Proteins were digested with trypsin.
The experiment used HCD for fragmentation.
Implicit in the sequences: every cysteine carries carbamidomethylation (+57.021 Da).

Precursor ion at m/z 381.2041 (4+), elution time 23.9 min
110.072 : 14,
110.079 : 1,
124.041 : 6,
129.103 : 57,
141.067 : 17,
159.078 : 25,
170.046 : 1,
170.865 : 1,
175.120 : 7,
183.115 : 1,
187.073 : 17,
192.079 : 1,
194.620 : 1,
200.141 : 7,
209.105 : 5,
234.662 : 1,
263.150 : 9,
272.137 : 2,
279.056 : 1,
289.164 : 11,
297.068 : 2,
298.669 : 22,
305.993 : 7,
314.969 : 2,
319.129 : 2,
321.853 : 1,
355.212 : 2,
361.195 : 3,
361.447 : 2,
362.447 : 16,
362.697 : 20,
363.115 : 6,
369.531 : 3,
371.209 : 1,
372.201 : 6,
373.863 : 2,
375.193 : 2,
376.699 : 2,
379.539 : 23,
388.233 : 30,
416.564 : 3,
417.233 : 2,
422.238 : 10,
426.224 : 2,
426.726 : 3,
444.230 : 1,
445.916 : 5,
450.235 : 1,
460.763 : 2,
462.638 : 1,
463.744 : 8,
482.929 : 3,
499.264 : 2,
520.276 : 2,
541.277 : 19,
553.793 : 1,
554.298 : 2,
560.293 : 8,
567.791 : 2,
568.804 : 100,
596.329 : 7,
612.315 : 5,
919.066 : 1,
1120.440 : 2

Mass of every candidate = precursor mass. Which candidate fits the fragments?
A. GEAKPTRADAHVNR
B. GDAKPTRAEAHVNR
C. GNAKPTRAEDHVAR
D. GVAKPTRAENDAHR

Answer: A (GEAKPTRADAHVNR). In terms of matched b and y ions, the counts are 16 for A, 10 for B, 3 for C and 1 for D.

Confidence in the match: very high
Peak annotations:
- H immonium, 110.072
- a2, 159.078
- y1, 175.120
- b2, 187.073
- y3^2, 194.620
- internal-AK, 200.141
- internal-AH, 209.105
- y4^2, 263.150
- y2-17, 272.137
- y2, 289.164
- y5^2, 298.669
- internal-PTR, 355.212
- y3-17, 371.209
- p-18^4, 376.699
- y10^3, 379.539
- y3, 388.233
- y11^3, 422.238
- y12^3, 445.916
- b9^2, 463.744
- b10^2, 499.264
- y9^2, 520.276
- internal-PTRAD, 541.277
- y10-17^2, 560.293
- b11^2, 567.791
- y10^2, 568.804
- y5, 596.329
- internal-PTRADA, 612.315